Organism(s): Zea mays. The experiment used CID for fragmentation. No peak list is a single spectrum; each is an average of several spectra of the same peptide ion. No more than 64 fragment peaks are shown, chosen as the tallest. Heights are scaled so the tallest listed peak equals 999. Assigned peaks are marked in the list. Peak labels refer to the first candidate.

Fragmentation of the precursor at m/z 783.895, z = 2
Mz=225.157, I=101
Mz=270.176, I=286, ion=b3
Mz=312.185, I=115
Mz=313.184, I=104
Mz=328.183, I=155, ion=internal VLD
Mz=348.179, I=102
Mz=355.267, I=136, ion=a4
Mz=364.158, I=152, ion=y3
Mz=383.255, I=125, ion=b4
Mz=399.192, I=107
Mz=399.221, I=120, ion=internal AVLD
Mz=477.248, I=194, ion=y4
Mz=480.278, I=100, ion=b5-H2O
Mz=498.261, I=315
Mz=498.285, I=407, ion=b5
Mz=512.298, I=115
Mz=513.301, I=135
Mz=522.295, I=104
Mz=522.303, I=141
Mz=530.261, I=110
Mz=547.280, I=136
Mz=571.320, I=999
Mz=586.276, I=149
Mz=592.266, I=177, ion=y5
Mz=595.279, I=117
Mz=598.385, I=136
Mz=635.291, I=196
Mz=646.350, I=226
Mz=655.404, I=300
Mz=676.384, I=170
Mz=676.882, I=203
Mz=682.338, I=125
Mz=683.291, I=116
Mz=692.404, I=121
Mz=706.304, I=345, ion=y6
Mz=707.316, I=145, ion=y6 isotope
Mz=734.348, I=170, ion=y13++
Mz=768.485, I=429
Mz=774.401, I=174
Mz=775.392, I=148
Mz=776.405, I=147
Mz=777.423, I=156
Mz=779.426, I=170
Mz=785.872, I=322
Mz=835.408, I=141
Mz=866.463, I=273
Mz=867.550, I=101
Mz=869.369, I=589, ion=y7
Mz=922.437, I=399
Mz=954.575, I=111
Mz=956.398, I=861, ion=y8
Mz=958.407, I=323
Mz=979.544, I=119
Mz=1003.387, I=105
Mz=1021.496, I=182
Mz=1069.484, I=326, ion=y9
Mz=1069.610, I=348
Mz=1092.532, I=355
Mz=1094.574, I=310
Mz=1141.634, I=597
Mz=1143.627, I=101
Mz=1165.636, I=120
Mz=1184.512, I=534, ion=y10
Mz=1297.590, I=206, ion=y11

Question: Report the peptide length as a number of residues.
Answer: Its length is 14 residues.

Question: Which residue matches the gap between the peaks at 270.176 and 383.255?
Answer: The residue matching the gap of 113.079 is leucine or isoleucine (L/I), residue mass 113.084.

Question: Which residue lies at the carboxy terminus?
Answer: Residue: lysine (K).

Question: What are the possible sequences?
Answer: VAVLDLSYNDLC[+57.0215]GK
Confidence: confident
Could also be: none in contention

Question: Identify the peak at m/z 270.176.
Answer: The peak at m/z 270.176 is the ion b3, which here means the first 3 residues (VAV), charge 1+.

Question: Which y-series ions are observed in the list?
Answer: y3, y4, y5, y6, y7, y8, y9, y10, y11 and y13.